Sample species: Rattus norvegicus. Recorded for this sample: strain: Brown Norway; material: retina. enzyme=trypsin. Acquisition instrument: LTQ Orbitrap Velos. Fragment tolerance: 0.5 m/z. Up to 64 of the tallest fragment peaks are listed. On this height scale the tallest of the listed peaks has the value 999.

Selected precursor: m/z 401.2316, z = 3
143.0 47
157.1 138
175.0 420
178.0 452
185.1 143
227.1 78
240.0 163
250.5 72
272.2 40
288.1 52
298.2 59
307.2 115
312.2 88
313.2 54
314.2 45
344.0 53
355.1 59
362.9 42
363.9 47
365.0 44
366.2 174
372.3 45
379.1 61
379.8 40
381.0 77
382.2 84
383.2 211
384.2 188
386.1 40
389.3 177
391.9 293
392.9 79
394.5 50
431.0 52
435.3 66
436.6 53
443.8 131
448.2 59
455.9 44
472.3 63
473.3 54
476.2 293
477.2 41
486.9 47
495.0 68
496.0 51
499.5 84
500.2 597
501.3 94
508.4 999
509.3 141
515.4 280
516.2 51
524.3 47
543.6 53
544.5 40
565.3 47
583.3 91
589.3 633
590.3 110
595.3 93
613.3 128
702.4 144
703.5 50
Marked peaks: {"157.1": "y1-18 or b3^2", "175.0": "y1", "307.2": "y5^2", "312.2": "y2", "476.2": "b4", "477.2": "b4 isotope", "500.2": "y4", "501.3": "y4 isotope", "589.3": "b5", "590.3": "b5 isotope", "595.3": "y5-18", "613.3": "y5", "702.4": "b6", "703.5": "b6 isotope"}
Proposed sequence: RGVYLLTSHR
Assignment confidence: 99%
Modifications: none; Calculated mass: 1200.6727 Da; Error: +0.2 ppm; Intensity explained: 35%; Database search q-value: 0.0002; Protein: Retinol-binding protein 3 (Rbp3, G3V8Q4); Organism: Rattus norvegicus; Order not fixed by the main ion series: R1-Y4, T7-S8